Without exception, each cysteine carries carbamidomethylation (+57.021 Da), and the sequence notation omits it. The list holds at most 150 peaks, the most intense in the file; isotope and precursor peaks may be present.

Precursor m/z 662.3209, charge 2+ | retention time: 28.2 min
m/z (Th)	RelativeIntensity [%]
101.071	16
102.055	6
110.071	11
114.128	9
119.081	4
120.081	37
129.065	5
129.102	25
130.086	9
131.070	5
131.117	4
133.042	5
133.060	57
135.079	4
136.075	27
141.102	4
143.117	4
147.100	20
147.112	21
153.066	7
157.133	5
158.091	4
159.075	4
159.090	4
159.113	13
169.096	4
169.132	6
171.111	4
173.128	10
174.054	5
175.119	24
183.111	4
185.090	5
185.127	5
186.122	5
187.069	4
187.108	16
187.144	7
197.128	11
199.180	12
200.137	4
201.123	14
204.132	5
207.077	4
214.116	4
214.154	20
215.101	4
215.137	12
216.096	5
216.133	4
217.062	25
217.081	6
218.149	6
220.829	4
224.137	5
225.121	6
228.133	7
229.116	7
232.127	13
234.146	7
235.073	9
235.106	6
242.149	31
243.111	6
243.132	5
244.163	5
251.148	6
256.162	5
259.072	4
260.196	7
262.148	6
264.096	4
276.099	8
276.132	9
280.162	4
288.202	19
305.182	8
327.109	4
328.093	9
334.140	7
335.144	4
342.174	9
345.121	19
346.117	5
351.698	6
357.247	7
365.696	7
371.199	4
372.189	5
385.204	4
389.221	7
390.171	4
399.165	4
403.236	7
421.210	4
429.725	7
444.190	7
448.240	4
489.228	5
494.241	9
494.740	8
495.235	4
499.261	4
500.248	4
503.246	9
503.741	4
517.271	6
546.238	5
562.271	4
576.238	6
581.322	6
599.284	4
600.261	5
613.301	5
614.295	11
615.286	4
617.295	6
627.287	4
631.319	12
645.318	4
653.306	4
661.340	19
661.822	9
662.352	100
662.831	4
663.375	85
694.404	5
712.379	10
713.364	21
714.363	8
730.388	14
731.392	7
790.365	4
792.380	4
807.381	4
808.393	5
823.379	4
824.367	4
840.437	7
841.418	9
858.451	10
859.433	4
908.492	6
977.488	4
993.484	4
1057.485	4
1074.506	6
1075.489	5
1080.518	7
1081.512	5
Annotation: 101.071 (a_1) | 120.081 (imm(F)) | 133.060 (y_1) | 214.116 (y_2-H2O) | 214.154 (a_2) | 215.101 (y_2-NH3) | 224.137 (b_2-H2O) | 225.121 (b_2-NH3) | 232.127 (y_2) | 242.149 (b_2) | 334.140 (int(M(ox)SV)) | 342.174 (int(QNV)) | 372.189 (b_3-NH3) | 389.221 (b_3) | 499.261 (b_4-H2O) | 500.248 (b_4-NH3) | 517.271 (b_4) | 576.238 (y_5-H2O) | 613.301 (b_5-H2O) | 614.295 (b_5-NH3) | 631.319 (b_5) | 653.306 (precursor-H2O++) | 712.379 (b_6-H2O) | 713.364 (b_6-NH3) | 714.363 (b_6-NH3 isotope) | 730.388 (b_6) | 731.392 (b_6 isotope) | 840.437 (b_7-H2O) | 841.418 (b_7-NH3) | 858.451 (b_7) | 1074.506 (b_9-H2O) | 1075.489 (b_9-NH3)
Peptide call: QIFQNVQM(ox)SVN (confidence 70%); QLFQNVQM(ox)SVN (confidence 25%)

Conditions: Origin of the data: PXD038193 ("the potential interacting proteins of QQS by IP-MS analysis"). The sample is from Arabidopsis thaliana. Sample details: material: anthers; time: flower stage 12-15; genotype: QQS overexpression (35S:QQS-GFP); extract: anti-GFP immunoprecipitation. Proteins were subjected to digestion with trypsin. The instrument was LTQ, and the fragmentation method was HCD.